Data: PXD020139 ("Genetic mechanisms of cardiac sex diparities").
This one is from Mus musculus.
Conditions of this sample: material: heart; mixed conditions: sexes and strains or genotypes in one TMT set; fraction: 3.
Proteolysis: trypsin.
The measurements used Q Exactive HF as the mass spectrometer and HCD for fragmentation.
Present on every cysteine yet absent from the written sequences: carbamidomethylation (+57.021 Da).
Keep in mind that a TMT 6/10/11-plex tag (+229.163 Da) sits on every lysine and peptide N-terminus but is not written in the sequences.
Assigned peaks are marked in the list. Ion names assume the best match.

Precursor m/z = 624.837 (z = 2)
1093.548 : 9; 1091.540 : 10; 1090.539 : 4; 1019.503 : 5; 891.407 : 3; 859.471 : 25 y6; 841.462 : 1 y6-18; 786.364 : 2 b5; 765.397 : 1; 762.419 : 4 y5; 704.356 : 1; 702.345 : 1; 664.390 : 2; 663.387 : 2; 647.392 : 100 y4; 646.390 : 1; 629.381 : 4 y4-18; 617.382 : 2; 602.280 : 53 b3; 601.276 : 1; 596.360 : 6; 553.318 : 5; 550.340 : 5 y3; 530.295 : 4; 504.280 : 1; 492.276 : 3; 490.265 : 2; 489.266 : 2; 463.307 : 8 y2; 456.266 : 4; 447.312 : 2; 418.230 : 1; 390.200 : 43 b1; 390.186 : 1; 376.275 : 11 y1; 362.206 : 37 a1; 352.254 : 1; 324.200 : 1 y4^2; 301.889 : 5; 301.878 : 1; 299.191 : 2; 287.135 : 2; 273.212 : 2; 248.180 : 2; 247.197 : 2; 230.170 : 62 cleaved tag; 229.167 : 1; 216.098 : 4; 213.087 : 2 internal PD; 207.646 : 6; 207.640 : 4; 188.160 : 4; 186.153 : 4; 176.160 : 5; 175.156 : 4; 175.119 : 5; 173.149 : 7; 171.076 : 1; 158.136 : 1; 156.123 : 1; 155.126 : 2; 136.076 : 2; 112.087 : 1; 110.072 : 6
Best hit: CPDPSSK
How sure: almost certain
Bonds covered: 6 of 6 | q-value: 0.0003 | Protein match: Nascent polypeptide-associated complex subunit alpha, muscle-specific form (Naca, P70670) | Residues: 1820-1826